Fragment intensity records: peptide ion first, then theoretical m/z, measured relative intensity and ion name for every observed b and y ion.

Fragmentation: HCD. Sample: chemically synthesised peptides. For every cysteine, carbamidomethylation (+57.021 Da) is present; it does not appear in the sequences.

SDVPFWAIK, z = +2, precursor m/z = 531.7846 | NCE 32
147.113 7 y1
203.066 35 b2
260.197 3 y2
302.135 7 b3
331.234 8 y3
381.221 37 y6++
430.755 4 y7++
517.313 13 y4
664.382 12 y5
761.434 100 y6
860.503 8 y7
975.530 1 y8

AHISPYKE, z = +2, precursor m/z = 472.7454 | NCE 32
148.060 9 y1
209.103 100 b2
276.155 29 y2
322.187 34 b3
409.219 23 b4
437.227 15 y7++
439.219 5 y3
506.272 6 b5
536.271 27 y4
623.304 26 y5
669.336 15 b6
736.388 17 y6
873.446 1 y7

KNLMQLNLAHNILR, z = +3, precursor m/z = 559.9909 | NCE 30
175.119 48 y1
243.145 11 b2
288.203 20 y2
326.698 62 y5++
356.229 9 b3
362.217 21 y6++
401.287 18 y3
418.759 9 y7++
421.731 15 b7++
475.780 17 y8++
478.273 17 b8++
487.270 14 b4
515.330 53 y4
532.322 26 y9++
582.321 8 b10++
596.352 27 y10++
615.328 23 b5
652.389 100 y5
661.872 58 y11++
695.885 9 b12++
718.414 70 y12++
723.426 83 y6
728.412 12 b6
775.435 98 y13++
836.510 18 y7
842.455 35 b7
950.553 33 y8
955.539 12 b8
1026.576 14 b9
1063.637 24 y9
1191.696 8 y10

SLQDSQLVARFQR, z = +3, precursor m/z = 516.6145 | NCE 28
175.119 1 y1
201.123 10 b2
329.182 2 b3
339.196 2 y5++
388.730 4 y6++
445.272 4 y7++
450.246 3 y3
509.301 3 y8++
552.817 19 y9++
610.331 45 y10++
674.360 100 y11++

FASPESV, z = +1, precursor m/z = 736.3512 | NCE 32
118.086 5 y1
205.118 10 y2
219.113 17 b2
306.145 11 b3
334.161 7 y3
403.198 2 b4
431.214 100 y4
518.246 24 y5
532.240 5 b5
619.272 2 b6

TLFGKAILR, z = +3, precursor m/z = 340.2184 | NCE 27
175.119 13 y1
215.139 12 b2
288.203 13 y2
300.713 18 y5++
329.224 36 y6++
401.287 24 y3
402.758 100 y7++
459.300 14 y8++
472.324 78 y4
600.419 16 y5
657.441 57 y6
804.509 5 y7

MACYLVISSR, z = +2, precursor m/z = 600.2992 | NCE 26
175.119 6 y1
203.085 23 b2
262.151 11 y2
349.183 41 y3
363.116 60 b3
462.267 79 y4
499.260 53 y8++
526.179 15 b4
534.779 5 y9++
561.336 100 y5
639.263 18 b5
674.420 98 y6
738.331 15 b6
837.483 96 y7
851.415 2 b7
997.514 72 y8
1068.551 30 y9

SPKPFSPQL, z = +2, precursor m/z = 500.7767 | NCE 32
132.102 12 y1
185.092 11 b2
260.160 5 y2
313.187 11 b3
322.674 3 b6++
357.213 22 y3
371.200 14 b7++
410.240 2 b4
435.229 2 b8++
444.245 3 y4
557.308 15 b5
644.340 100 b6
688.366 3 y6
741.393 4 b7
816.461 3 y7
869.452 12 b8

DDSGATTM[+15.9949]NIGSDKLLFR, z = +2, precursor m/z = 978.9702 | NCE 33
175.119 22 y1
231.061 6 b2
318.093 2 b3
322.187 17 y2
375.115 8 b4
435.271 20 y3
446.152 12 b5
547.199 7 b6
548.355 12 y4
655.350 6 y11++
676.450 34 y5
705.874 8 y12++
756.398 12 y13++
791.477 7 y6
791.917 7 y14++
820.427 3 y15++
863.943 12 y16++
878.509 14 y7
935.531 100 y8
1022.410 3 b10
1048.615 22 y9
1162.658 32 y10
1309.693 9 y11
1410.741 7 y12
1511.789 3 y13